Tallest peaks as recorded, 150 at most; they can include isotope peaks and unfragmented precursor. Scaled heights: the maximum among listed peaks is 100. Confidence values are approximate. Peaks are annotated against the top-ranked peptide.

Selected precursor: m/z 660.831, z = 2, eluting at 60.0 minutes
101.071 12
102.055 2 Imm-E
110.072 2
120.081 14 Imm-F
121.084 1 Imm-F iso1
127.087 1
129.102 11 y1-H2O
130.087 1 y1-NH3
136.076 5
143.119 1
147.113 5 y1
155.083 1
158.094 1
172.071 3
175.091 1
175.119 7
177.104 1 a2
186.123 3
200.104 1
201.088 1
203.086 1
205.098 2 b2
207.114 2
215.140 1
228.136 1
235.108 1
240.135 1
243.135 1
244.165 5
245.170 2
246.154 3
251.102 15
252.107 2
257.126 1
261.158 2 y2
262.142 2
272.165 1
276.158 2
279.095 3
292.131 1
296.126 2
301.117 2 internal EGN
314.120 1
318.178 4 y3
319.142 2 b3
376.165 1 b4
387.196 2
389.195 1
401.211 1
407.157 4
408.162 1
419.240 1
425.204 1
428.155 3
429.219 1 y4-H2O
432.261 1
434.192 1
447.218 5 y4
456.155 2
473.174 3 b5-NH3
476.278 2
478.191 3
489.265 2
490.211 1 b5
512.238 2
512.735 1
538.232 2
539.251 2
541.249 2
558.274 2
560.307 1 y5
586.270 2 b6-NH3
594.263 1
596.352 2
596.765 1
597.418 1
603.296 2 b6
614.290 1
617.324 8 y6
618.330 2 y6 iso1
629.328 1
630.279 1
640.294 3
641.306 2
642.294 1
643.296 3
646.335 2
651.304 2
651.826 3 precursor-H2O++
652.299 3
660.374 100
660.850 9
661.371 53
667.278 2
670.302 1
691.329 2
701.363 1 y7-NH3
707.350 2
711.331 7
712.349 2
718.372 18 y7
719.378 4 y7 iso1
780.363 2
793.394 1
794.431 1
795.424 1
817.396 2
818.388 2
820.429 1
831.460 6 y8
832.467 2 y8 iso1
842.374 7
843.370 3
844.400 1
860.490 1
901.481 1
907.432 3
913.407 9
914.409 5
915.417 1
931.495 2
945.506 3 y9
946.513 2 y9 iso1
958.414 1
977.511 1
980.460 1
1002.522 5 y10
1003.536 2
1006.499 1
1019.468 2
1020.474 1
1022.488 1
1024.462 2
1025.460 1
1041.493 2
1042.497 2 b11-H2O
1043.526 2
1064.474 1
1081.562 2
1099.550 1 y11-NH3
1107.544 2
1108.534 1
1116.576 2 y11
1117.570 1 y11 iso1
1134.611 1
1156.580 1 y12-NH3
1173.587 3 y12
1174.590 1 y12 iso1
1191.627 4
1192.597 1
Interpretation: FGNGNITGIEGNK (99%)
PTMs: none | Chemical formula: C56H89N17O20 | Theoretical neutral mass: 1319.6470 Da | Cleavages seen: 12 of 12 | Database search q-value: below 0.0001 | Measured neutral mass: 1319.647 Da

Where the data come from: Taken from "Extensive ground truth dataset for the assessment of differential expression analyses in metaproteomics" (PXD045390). A ground-truth metaproteomics dataset built to benchmark statistical methods for differential protein abundance. Six microbes were grown in biological quadruplicate under one or two conditions (temperature, light, medium, or closely related strains) and their peptides were mixed at defined ratios into three background matrices (mouse feces, sterile corn root, gnotobiotic mouse feces), giving 13 mixes of different complexity in quadruplicate; pure cultures were also measured. Digestion was done with trypsin. Setup: Orbitrap Exploris 480, HCD.